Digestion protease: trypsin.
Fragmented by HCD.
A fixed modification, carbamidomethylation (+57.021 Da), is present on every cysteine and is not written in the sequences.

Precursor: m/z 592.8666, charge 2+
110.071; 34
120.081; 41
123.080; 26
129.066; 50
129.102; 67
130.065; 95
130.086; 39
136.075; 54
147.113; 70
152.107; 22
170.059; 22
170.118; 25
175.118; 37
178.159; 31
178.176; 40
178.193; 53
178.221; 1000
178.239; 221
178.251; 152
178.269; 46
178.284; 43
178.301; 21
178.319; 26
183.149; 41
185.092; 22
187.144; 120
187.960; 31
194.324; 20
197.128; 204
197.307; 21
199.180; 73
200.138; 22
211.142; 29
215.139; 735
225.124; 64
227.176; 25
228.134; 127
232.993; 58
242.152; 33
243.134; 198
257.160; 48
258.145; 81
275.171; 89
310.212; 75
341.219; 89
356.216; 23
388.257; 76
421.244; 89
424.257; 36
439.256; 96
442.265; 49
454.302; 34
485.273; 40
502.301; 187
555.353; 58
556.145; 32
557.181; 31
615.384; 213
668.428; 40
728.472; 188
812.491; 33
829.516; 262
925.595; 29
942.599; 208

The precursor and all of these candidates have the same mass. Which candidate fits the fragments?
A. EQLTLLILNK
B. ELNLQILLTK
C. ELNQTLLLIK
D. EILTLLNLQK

D. Matching b and y ions: 1 for A, 3 for B, 3 for C and 10 for D.

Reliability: almost certain
Annotated peaks: [(129.102, "y1-H2O+"), (130.086, "y1-NH3+"), (147.113, "y1+"), (199.180, "int(IL-CO)"), (200.138, "int(LN-CO)"), (215.139, "a2+"), (225.124, "b2-H2O+"), (227.176, "int(IL)"), (228.134, "int(LN)"), (242.152, "int(LQ)"), (243.134, "b2+"), (257.160, "y2-H2O+"), (258.145, "y2-NH3+"), (275.171, "y2+"), (341.219, "int(LLN)"), (356.216, "b3+"), (388.257, "y3+"), (439.256, "b4-H2O+"), (442.265, "int(TLLN)"), (454.302, "int(LLNL)"), (485.273, "y4-NH3+"), (502.301, "y4+"), (615.384, "y5+"), (728.472, "y6+"), (812.491, "y7-NH3+"), (829.516, "y7+"), (942.599, "y8+")]